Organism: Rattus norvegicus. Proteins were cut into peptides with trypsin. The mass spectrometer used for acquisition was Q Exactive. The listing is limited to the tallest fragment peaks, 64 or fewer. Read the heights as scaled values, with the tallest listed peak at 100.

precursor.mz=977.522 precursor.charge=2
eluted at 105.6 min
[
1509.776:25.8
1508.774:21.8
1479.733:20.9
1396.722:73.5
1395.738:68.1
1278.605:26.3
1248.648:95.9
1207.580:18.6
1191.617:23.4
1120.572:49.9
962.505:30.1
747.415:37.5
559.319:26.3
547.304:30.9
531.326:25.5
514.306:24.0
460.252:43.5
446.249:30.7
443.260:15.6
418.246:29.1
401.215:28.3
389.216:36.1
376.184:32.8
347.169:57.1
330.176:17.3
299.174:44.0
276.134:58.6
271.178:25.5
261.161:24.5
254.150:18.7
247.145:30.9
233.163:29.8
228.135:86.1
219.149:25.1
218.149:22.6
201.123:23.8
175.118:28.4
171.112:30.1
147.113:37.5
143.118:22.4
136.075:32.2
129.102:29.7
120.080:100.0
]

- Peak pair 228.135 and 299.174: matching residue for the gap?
  Delta = 71.039; match: alanine (A) (residue mass 71.037).

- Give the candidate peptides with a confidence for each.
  {"AVGAFLFGASASQSLTDIAK": "90%"}

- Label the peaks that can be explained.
  * 120.080 = imm(F)
* 129.102 = y1-H2O
* 143.118 = a2
* 147.113 = y1
* 171.112 = b2
* 201.123 = y2-NH3
* 218.149 = y2
* 228.135 = b3
* 233.163 = int FL-CO
* 261.161 = int FL
* 271.178 = a4
* 276.134 = int GAF
* 299.174 = b4
* 389.216 = int GAFL
* 531.326 = a6
* 547.304 = y5
* 559.319 = b6
* 747.415 = y7
* 962.505 = y9
* 1120.572 = y11
* 1191.617 = y12
* 1248.648 = y13
* 1395.738 = y14
* 1508.774 = b16
* 1509.776 = b16 iso1